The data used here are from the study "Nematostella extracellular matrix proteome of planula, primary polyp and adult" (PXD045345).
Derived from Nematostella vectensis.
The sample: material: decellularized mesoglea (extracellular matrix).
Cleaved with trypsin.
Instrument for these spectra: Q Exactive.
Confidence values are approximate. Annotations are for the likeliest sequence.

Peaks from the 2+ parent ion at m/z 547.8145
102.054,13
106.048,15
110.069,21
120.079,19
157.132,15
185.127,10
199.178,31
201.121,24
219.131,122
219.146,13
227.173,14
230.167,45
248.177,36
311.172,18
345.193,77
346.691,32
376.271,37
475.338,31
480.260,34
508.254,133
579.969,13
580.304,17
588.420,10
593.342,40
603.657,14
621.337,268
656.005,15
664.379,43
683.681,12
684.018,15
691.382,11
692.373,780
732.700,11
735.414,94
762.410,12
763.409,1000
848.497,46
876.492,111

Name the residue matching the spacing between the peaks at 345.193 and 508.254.
That is a gap of 163.061, so it matches tyrosine (Y) (residue mass 163.063).

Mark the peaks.
106.048 (y1), 219.131 (y2), 345.193 (b1), 508.254 (b2), 621.337 (b3), 692.373 (b4), 763.409 (b5), 876.492 (b6), 201.121 (y2-18), 480.260 (a2), 593.342 (a3), 664.379 (a4), 735.414 (a5), 848.497 (a6), 157.132 (LA-28 internal), 185.127 (LA internal), 199.178 (II-28 internal), 227.173 (II internal), 230.167 (whole tag)

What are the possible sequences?
[TMT6plex]-DYLAAIIS (confidence 99%)

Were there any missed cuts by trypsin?
No.

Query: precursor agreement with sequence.
The computed m/z is 547.8184; the error is therefore -7.1 ppm.

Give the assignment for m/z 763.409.
The ion at m/z 763.409 is b5, corresponding to the first 5 residues (DYLAA), charge 1+.

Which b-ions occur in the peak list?
b1, b2, b3, b4, b5 and b6.